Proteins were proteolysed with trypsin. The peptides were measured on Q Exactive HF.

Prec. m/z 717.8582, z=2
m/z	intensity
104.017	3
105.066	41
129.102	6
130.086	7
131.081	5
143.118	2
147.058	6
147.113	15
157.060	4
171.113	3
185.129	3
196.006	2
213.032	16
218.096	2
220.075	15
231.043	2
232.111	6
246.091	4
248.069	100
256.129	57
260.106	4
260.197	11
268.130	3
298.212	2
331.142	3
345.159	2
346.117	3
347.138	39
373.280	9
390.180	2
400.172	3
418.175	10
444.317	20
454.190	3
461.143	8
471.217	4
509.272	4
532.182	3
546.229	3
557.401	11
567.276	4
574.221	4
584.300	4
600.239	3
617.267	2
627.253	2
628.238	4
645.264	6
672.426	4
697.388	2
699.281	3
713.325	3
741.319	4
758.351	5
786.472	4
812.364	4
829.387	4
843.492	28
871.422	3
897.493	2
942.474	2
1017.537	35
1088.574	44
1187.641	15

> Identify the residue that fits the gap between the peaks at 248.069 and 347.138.
The gap comes to 99.069. The residue that fits is valine (V), residue mass 99.068.

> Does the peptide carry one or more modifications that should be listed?
Yes, this peptide has carbamidomethylation on C2 and propionamide on C5.

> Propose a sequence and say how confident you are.
SC(+57.02)VAC(+71.04)GNDIALIK (90%)

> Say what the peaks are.
248.07 b2+ | 1088.57 y10+ | 347.14 b3+ | 1017.54 y9+ | 843.49 y8+ | 444.32 y4+ | 147.11 y1+ | 1187.64 y11+ | 220.08 a2+ | 557.40 y5+ | 260.20 y2+ | 418.18 b4+ | 373.28 y3+ | 461.14 internal C(+71.04)GND | 130.09 y1-NH3+ | 129.10 y1-H2O+ | 232.11 internal C(+57.02)V-CO | 786.47 y7+ | 672.43 y6+ | 246.09 internal AC(+71.04) | 260.11 internal C(+57.02)V | 509.27 y9++ | 331.14 internal C(+57.02)VA | 171.11 internal VA | 185.13 internal IA | 346.12 internal C(+71.04)GN | 143.12 internal VA-CO | 218.10 internal AC(+71.04)-CO | 298.21 internal IAL | 345.16 internal VAC(+71.04) | 390.18 a4+

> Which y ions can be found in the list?
y1, y2, y3, y4, y5, y6, y7, y8, y9, y10 and y11.

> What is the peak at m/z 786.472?
Assignment for m/z 786.472: y7+, i.e. the last 7 residues (NDIALIK), charge 1+.

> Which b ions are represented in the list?
b2, b3 and b4.